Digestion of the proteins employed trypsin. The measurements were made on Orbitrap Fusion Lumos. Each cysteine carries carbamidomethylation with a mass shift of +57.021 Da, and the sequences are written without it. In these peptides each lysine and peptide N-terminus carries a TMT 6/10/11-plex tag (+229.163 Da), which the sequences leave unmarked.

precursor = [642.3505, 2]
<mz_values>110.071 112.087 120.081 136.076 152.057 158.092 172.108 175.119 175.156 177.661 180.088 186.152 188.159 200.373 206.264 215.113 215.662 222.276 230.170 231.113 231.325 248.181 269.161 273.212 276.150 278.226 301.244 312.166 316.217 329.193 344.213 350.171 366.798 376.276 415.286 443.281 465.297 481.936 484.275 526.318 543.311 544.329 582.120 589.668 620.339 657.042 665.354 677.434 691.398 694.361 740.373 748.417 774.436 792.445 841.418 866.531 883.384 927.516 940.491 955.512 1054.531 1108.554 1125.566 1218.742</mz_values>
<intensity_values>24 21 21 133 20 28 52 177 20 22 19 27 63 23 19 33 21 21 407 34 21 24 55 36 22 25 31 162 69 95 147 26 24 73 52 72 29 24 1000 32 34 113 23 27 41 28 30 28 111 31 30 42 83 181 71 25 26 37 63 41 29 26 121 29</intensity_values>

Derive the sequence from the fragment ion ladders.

The precursor is at m/z 642.3505, its charge is 2+, and its neutral mass is 1282.686 Da.

Here is the y series, read from the C-terminus and starting from water plus a proton (19.018):
y1 175.119: +156.101 = R
y3 329.193: +154.074 = tentatively G + P, order unknown
y 740.373: +411.180 = a gap of unknown composition
y 841.418: +101.045 = T
y 940.491: +99.073 = V
Interval from the last y ion to the full peptide (MH+): 343.20 = N with the terminal +229.16

From a start of one proton (1.007), the b ions read from the N-terminal end:
b1 344.213: +343.206 = N with the terminal +229.16
b2 443.281: +99.068 = V
b3 544.329: +101.048 = T
b4 691.398: +147.069 = F
b5 792.445: +101.047 = T
b6 955.512: +163.067 = Y
From: last b ion; to: whole peptide (MH+ - H2O); difference: 310.17 = a gap of unknown composition

From these steps alone: NVTFTY(154.074 Da)R.

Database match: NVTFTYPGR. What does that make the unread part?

- PG: calculated 154.074, observed 154.074
Whole peptide: calculated 1282.687 Da, measured 1282.686.

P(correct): 99%
Peak labels: cleaved tag = 230.170; b5 = 792.445; y1 = 175.119; y3-NH3 = 312.166; b1 = 344.213; imm Y = 136.076; b3 = 544.329; b4 = 691.398; y3 = 329.193; b5-H2O = 774.436; b2 = 443.281; y7 = 841.418; a1 = 316.217; y8 = 940.491; a2 = 415.286; b6 = 955.512; a6 = 927.516; y2-NH3 = 215.113; b3-H2O = 526.318; y6 = 740.373; y1-NH3 = 158.092; internal TFT = 350.171; imm R-NH3 = 112.087; imm F = 120.081